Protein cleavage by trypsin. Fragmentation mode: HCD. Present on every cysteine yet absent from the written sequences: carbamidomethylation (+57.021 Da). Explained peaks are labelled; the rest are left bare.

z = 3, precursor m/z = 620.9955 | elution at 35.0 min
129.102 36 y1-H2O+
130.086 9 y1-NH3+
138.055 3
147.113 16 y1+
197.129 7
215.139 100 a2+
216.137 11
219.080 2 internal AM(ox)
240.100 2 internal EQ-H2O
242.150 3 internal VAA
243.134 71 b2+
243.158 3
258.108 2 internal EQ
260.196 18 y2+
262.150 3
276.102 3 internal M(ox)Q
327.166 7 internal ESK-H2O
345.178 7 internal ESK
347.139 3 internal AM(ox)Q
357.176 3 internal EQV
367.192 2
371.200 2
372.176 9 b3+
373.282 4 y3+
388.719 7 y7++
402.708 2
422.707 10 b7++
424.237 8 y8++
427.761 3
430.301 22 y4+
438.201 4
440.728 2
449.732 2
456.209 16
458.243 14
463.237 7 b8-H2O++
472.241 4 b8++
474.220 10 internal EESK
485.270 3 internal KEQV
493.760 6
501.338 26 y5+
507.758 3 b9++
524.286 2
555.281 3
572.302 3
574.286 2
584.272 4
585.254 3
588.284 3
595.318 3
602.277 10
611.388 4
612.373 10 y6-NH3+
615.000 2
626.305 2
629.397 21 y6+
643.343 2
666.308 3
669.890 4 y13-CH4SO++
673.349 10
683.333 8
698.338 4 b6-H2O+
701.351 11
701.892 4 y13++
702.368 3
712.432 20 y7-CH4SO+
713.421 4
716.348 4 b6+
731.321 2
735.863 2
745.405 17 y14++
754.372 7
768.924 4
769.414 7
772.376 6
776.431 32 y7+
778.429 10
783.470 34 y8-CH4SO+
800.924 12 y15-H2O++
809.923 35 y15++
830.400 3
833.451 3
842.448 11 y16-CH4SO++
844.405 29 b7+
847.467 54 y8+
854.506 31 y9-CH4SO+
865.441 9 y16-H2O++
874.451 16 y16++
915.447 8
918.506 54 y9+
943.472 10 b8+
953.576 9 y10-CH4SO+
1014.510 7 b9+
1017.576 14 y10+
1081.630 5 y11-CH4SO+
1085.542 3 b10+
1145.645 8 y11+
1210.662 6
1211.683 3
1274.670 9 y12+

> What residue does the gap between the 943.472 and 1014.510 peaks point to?
Delta = 71.038; match: alanine (A) (residue mass 71.037).

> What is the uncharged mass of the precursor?
That works out to 1859.965 Da: (m/z − 1.00728) × 3.

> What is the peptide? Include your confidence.
- LEESKEQVAAM(ox)QAGLLK, probability 99%

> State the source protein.
E3 ubiquitin-protein ligase HECTD3 (HECTD3, Q5T447), residues 708 to 724.

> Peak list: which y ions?
y1, y2, y3, y4, y5, y6, y7, y8, y9, y10, y11, y12, y13, y14, y15 and y16.

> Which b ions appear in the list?
b2, b3, b6, b7, b8, b9 and b10.